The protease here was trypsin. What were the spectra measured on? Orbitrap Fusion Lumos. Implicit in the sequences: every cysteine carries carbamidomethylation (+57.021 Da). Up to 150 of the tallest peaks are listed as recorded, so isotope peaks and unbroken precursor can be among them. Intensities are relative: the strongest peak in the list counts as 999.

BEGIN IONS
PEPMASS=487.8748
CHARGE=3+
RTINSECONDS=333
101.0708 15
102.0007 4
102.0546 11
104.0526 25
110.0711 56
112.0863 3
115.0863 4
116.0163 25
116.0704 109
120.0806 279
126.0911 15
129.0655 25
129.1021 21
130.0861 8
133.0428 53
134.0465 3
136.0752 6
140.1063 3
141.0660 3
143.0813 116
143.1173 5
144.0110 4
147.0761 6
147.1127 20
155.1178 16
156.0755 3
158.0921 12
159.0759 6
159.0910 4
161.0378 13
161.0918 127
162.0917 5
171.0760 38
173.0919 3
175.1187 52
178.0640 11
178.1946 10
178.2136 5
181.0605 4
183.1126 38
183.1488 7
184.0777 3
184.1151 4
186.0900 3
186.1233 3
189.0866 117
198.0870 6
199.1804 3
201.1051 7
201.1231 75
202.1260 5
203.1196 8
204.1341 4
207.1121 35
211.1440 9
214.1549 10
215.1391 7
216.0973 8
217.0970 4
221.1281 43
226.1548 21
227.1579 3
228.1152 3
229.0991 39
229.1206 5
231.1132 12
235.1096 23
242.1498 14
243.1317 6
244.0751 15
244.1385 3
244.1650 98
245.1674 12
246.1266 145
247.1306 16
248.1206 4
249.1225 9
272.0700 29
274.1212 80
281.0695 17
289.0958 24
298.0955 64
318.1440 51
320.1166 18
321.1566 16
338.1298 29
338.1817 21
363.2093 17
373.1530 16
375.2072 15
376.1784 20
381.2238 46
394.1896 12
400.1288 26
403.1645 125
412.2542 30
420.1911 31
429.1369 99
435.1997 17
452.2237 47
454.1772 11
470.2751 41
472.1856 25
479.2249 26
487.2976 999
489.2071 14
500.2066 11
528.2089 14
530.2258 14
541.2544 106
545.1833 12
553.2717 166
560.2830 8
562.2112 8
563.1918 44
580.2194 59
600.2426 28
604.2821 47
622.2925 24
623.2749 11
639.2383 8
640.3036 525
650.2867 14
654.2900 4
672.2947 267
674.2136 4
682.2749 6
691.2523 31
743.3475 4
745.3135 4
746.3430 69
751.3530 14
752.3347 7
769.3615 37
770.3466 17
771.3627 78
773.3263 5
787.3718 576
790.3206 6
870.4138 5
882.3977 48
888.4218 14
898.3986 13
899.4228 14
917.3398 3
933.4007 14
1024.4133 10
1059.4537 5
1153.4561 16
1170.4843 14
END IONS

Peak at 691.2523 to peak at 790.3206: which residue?
Here the gap is 99.0683, a match for valine (V) with its residue mass of 99.0684.

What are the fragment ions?
y1: 147.1127
y2: 244.1650
y3: 381.2238
y4: 541.2544
y5: 672.2947
y6: 771.3627
y7: 899.4228
y8: 1059.4537
y8++: 530.2258
b2: 274.1212
b3: 403.1645
b4: 563.1918
b5: 691.2523
b6: 790.3206
y1-H2O: 129.1021
y1-NH3: 130.0861
y2-H2O: 226.1548
y7-NH3: 882.3977
y9-H2O: 1170.4843
b4-H2O: 545.1833
a1: 133.0428
a2: 246.1266
MCH internal: 429.1369
VMCH internal: 528.2089
Imm-Q: 101.0708
Imm-E: 102.0546
Imm-M: 104.0526
Imm-H: 110.0711
a1 M+1: 134.0465
y2-H2O M+1: 227.1579
y2 M+1: 245.1674
a2 M+1: 247.1306

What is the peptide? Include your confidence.
1. CLECQVMCHPK (confidence 0.99)

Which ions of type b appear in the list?
b2, b3, b4, b5 and b6.